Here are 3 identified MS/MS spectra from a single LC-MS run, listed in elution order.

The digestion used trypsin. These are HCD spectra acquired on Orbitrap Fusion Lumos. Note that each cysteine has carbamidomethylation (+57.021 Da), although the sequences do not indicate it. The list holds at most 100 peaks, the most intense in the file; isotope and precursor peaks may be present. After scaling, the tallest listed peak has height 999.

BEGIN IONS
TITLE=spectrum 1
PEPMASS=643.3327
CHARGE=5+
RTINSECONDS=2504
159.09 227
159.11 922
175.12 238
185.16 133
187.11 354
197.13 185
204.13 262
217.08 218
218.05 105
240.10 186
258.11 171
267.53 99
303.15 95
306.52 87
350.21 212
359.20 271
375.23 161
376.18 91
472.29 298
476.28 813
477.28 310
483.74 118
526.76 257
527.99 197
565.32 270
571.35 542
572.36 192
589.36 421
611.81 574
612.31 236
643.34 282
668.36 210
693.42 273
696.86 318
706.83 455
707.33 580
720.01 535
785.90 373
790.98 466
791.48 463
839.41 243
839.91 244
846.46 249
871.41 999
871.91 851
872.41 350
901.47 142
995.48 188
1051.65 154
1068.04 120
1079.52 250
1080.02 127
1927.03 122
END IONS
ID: VIHVYTHDSIGLGEDGPTHQPIEQLTSLR
Reliability: very likely
Mods: none; Elemental formula: C141H222N40O46
Interpreted peaks:
m/z 175.12: y1
m/z 375.23: y3
m/z 476.28: y4
m/z 589.36: y5
m/z 846.46: y7
m/z 526.76: b9^2
m/z 611.81: b11^2
m/z 668.36: b12^2
m/z 696.86: b13^2
m/z 571.35: y5-18
m/z 350.21: y6-18^2
m/z 185.16: a2
m/z 477.28: y4+i
m/z 572.36: y5-18+i
m/z 612.31: b11^2+i

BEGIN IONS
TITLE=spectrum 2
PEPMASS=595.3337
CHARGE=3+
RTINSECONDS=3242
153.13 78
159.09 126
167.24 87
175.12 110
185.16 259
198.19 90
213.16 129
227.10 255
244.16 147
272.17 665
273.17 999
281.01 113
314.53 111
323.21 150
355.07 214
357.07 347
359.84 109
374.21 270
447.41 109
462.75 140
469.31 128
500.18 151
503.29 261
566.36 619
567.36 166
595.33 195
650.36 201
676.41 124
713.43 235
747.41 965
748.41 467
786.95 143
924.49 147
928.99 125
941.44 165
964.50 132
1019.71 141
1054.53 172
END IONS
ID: VKNPGLWELPFGVTAR
Reliability: very likely
Mods: none; Elemental formula: C84H130N22O21
Interpreted peaks:
m/z 175.12: y1
m/z 503.29: y5
m/z 650.36: y6
m/z 747.41: y7
m/z 374.21: y7^2
m/z 924.49: b8
m/z 462.75: b8^2
m/z 159.09: Imm-W
m/z 748.41: y7+i

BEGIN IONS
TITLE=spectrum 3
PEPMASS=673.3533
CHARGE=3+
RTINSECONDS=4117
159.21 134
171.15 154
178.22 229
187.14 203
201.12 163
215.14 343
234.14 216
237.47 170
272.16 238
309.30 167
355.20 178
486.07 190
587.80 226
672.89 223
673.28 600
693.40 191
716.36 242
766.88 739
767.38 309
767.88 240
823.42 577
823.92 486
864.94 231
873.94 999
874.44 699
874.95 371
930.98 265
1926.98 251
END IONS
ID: SAITITDAAHDYLADLLSK
Reliability: very likely
Mods: none; Elemental formula: C89H144N22O31
Interpreted peaks:
m/z 234.14: y2
m/z 587.80: y10^2
m/z 716.36: y13^2
m/z 766.88: y14^2
m/z 823.42: y15^2
m/z 873.94: y16^2
m/z 272.16: b3
m/z 864.94: y16-18^2
m/z 355.20: b4-18
m/z 187.14: int(IT-28)
m/z 201.12: int(LS)
m/z 215.14: int(IT)
m/z 767.38: y14^2+i
m/z 767.88: y14^2+2i
m/z 823.92: y15^2+i
m/z 874.44: y16^2+i
m/z 874.95: y16^2+2i